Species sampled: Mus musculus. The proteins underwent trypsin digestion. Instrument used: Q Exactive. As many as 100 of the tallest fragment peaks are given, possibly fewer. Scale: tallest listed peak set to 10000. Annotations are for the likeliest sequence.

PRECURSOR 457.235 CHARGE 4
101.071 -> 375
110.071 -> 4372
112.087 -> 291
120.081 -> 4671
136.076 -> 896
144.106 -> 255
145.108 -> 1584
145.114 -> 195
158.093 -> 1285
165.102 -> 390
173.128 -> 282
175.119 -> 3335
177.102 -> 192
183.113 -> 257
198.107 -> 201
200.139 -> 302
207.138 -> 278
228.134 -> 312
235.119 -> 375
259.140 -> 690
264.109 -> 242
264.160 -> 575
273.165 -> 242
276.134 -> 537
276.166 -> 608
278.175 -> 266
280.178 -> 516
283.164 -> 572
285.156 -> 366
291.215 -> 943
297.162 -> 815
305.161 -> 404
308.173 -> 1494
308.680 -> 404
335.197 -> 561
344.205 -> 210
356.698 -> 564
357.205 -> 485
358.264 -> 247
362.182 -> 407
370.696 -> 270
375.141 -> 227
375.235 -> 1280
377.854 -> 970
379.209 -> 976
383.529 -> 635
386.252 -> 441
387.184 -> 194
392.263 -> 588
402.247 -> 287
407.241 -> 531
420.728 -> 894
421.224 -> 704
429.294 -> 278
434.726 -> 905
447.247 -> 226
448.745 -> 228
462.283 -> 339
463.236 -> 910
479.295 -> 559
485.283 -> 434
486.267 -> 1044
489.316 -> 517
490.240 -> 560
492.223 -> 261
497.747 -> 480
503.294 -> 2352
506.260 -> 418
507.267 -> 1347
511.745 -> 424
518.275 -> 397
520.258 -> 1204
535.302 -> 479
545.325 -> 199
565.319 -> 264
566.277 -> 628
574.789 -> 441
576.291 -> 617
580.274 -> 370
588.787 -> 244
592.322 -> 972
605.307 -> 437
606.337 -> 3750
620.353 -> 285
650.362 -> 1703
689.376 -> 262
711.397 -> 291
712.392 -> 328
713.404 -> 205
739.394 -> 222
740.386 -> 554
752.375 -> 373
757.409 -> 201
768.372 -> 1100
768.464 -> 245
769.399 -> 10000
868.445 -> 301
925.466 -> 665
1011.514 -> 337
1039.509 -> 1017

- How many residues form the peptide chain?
  Number of residues: 13.

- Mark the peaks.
  175.119  y1
276.166  y2
375.235  y3
503.294  y4
650.362  y5
297.162  b3²⁺
740.386  b4
370.696  b4²⁺
868.445  b5
434.726  b5²⁺
925.466  b6
463.236  b6²⁺
1039.509  b7
520.258  b7²⁺
588.787  b8²⁺
158.093  y1-NH3
259.140  y2-NH3
485.283  y4-H2O
486.267  y4-NH3
447.247  b2-NH3
576.291  b3-NH3
362.182  b4-NH3²⁺
511.745  b7-NH3²⁺
580.274  b8-NH3²⁺
565.319  a3
712.392  a4
1011.514  a7
200.139  int(QV-CO)
228.134  int(QV)
276.134  int(FQ)
101.071  Q immonium
110.071  H immonium
112.087  R-NH3 immonium
120.081  F immonium
136.076  Y immonium
145.108  cleaved tag

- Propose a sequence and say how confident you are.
  1. (+144.10)-RYEFQGNHFQVTR, probability 98%

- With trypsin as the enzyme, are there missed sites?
  Count: 1. Location: after R1.

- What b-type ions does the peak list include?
  b3, b4, b5, b6, b7 and b8.

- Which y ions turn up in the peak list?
  y1, y2, y3, y4 and y5.

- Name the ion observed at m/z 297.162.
  m/z 297.162 is due to b3²⁺, that is, the first 3 residues (RYE), charge 2+.